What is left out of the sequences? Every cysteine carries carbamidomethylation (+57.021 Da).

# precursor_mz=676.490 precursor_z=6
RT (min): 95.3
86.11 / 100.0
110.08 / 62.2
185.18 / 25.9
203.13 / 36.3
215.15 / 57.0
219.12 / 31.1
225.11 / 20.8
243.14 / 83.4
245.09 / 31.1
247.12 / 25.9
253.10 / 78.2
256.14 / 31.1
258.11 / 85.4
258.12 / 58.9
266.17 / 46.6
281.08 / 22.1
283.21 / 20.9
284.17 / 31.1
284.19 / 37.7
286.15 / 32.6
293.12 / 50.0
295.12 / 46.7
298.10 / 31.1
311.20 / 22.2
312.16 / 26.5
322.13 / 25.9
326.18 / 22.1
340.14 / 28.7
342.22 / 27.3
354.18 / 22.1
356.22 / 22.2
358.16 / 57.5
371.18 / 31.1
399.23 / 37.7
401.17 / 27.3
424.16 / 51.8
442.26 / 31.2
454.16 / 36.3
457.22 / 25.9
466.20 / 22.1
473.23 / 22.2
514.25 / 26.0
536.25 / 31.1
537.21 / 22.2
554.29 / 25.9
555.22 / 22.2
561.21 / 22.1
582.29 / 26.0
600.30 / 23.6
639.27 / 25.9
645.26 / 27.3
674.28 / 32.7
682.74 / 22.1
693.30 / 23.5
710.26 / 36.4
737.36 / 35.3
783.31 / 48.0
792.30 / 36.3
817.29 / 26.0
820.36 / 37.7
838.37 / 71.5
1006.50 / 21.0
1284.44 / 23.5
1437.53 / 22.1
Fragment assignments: 258.11 is b3; 838.37 is y7; 358.16 is internal LED; 424.16 is internal EYM; 783.31 is y14-18^2+; 284.19 is internal ILG; 399.23 is internal DILG; 820.36 is y7-18; 792.30 is y14^2+; 737.36 is y6; 284.17 is y2; 371.18 is b4; 536.25 is y4; 401.17 is internal DGVE; 312.16 is y5^2+; 639.27 is y10-18^2+; 356.22 is internal LEL; 682.74 is y11-18^2+
Sequence: GAEIVLDGVEYMVLELEDILGIVGSGSCCHTNSHDHK
ID confidence: 60%
Lower-ranked matches: none
Precursor neutral mass: 4052.896 Da

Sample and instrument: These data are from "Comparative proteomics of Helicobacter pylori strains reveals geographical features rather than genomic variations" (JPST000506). Recorded for this sample: organism: Helicobacter pylori. Cleaved with trypsin.